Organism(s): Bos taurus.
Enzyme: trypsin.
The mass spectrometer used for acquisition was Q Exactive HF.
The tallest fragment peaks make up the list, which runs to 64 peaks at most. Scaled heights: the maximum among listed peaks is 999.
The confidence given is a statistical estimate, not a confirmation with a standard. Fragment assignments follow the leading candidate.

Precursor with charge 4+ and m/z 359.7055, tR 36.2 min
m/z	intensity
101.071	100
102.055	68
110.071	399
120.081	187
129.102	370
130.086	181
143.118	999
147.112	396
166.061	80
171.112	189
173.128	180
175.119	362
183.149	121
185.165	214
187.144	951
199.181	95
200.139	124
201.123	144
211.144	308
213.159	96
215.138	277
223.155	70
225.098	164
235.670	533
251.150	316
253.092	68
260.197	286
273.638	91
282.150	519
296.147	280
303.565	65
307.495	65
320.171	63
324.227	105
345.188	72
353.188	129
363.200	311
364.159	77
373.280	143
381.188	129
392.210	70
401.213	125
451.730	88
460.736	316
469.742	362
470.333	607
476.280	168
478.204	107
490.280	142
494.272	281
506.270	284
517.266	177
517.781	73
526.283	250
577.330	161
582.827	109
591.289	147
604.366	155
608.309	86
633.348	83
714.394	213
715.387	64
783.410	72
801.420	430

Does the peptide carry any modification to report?
No reportable modification.

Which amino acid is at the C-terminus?
Arginine (R)

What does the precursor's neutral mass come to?
Using (m/z − 1.00728) × 4, the mass is 1434.793 Da.

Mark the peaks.
- 175.119: y1 +R
- 363.200: y3 +TS
- 476.280: y4 +I
- 577.330: y5 +T
- 714.394: y6 +H
- 801.420: y7 +S
- 401.213: y7(2+)
- 469.742: y8(2+) +H
- 526.283: y9(2+) +L
- 582.827: y10(2+) +L
- 633.348: y11(2+) +T
- 171.112: b2 +AV
- 345.188: y3-H2O
- 783.410: y7-H2O
- 392.210: y7-H2O(2+)
- 460.736: y8-H2O(2+)
- 143.118: a2
- 110.071: H immonium

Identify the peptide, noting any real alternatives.
AVTLLHSHTITSR
Confidence in the match: almost certain, 99%
Runners-up: none
Likely interfering peptide: KHDLNPLIK (3+), giving y1 147.112, y2 260.197, y3 373.280, b3 381.188, y4 470.333, b4 494.272, b5 608.309